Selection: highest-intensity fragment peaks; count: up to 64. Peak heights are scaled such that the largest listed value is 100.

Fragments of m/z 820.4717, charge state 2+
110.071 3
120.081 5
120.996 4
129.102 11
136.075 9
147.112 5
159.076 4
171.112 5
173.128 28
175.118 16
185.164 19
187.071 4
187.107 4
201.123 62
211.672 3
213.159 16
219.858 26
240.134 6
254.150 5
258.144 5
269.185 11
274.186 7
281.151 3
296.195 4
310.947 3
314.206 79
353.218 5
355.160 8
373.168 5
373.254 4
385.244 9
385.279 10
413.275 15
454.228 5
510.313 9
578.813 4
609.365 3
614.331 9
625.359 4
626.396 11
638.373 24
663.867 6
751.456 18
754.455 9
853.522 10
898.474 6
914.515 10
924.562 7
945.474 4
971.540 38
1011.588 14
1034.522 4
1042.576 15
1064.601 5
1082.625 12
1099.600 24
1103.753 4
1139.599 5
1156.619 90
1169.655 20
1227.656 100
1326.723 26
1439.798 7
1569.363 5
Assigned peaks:
* 175.12 = y1 +R
* 274.19 = y2 +V
* 373.25 = y3 +V
* 510.31 = y4 +H
* 638.37 = y6 +GA
* 751.46 = y7 +I
* 914.52 = y8 +Y
* 971.54 = y9 +G
* 1042.58 = y10 +A
* 1099.60 = y11 +G
* 1156.62 = y12 +G
* 578.81 = y12++
* 1227.66 = y13 +A
* 614.33 = y13++
* 1326.72 = y14 +V
* 663.87 = y14++
* 1439.80 = y15 +L
* 201.12 = b2 +SI
* 314.21 = b3 +L
* 413.28 = b4 +V
* 1139.60 = y12-NH3
* 296.20 = b3-H2O
* 173.13 = a2
* 385.28 = a4
* 171.11 = internal VA
* 185.16 = internal LV-CO
* 213.16 = internal LV
* 110.07 = imm H
* 136.08 = imm Y
Top hit: SILVAGGAGYIGAHVVR
Confidence in the match: 99%
Close rivals: none
PTMs: none; Chemical formula: C74H122N22O20; Theoretical neutral mass: 1638.9206 Da; Mass error: +5.0 ppm; Share of listed intensity explained: 73%; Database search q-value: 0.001; Precursor neutral mass: 1638.929 Da; Residues the ladder does not order: S1-I2, G12-A13

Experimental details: Sample conditions: organism: Homo sapiens; material: ancient dental calculus; protein fraction: insoluble (GuHCl). Proteins were proteolysed with trypsin.